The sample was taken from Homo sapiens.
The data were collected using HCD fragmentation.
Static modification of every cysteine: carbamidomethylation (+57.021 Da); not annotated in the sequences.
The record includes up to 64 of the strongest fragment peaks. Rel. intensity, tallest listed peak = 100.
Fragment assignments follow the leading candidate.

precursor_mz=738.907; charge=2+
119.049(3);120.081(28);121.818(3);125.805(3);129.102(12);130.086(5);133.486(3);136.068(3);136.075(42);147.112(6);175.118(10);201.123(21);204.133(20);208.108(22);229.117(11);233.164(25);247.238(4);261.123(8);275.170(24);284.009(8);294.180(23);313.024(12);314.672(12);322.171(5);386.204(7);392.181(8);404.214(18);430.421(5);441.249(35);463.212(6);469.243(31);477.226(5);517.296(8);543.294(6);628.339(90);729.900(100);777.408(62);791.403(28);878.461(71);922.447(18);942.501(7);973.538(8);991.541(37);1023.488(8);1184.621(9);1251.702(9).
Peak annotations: 147.112 is y1+ +K; 204.133 is y2+ +G; 275.170 is y3+ +A; 404.214 is y4+ +E; 517.296 is y5+ +I; 777.408 is y7+ +PY; 878.461 is y8+ +T; 991.541 is y9+ +L; 1251.702 is y11+ +LF; 129.102 is y1-H2O+; 130.086 is y1-NH3+; 386.204 is y4-H2O+; 973.538 is y9-H2O+; 208.108 is b2-H2O+; 322.171 is b3-NH3+; 469.243 is b4-NH3+; 942.501 is b8-H2O+; 1184.621 is b10-H2O+; 729.900 is prec-H2O++; 261.123 is int. PY; 120.081 is F immonium; 136.075 is Y immonium
Proposed sequence: QPLFLTPYIEAGK, probability 0.99
Explained intensity: 61%
Protein match: Probable serine carboxypeptidase CPVL (CPVL, Q9H3G5)
Protein positions: 41-53
Species: Homo sapiens
Observed mass: 1475.799 Da